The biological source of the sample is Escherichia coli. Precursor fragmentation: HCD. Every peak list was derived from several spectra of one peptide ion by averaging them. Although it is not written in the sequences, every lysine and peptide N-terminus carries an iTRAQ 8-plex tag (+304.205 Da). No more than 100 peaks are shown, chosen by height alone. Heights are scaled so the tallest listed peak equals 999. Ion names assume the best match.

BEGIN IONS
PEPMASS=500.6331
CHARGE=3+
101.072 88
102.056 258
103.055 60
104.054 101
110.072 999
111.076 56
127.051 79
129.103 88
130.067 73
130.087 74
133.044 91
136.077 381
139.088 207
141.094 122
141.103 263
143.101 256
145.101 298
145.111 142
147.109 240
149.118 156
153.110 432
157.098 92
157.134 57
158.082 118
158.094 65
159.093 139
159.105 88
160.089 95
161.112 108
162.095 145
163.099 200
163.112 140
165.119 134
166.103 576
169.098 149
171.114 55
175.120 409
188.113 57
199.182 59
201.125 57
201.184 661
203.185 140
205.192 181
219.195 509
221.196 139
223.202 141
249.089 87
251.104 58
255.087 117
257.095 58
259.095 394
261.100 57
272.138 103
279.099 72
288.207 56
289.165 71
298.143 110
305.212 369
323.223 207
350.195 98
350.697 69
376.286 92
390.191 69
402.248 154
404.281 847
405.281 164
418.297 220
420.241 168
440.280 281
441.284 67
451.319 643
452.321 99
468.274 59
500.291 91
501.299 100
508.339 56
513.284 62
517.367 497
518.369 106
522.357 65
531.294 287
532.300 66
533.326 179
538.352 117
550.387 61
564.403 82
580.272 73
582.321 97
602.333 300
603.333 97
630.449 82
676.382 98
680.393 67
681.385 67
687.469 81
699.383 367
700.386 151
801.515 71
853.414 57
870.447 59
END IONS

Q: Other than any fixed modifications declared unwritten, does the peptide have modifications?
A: No, none.

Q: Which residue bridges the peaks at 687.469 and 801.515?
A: Gap 114.046: asparagine (N), residue mass 114.043.

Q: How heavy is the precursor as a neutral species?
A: That works out to 1498.877 Da: (m/z − 1.00728) × 3.

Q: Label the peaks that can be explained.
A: {"175.120": "y1", "289.165": "y2", "402.248": "y3", "531.294": "y4", "602.333": "y5", "699.383": "y6", "350.195": "y6^2", "870.447": "y8", "404.281": "b1", "517.367": "b2", "630.449": "b3", "687.469": "b4", "801.515": "b5", "158.094": "y1-17", "272.138": "y2-17", "513.284": "y4-18", "681.385": "y6-18", "853.414": "y8-17", "376.286": "a1", "298.143": "internal PAE", "102.056": "Imm-E", "305.212": "cleaved tag", "350.697": "y6^2 13C", "405.281": "b1 13C", "518.369": "b2 13C", "532.300": "y4 13C", "603.333": "y5 13C", "700.386": "y6 13C"}

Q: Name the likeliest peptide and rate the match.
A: VLLGNPAEINR
Certainty: 0.99
Next best: n/a

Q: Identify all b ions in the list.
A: b1, b2, b3, b4 and b5.

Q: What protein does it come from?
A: Phosphate acetyltransferase (pta, P0A9M8), residues 433 to 443.

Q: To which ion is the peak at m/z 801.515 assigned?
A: The signal at m/z 801.515 corresponds to b5, namely the first 5 residues (VLLGN), charge 1+.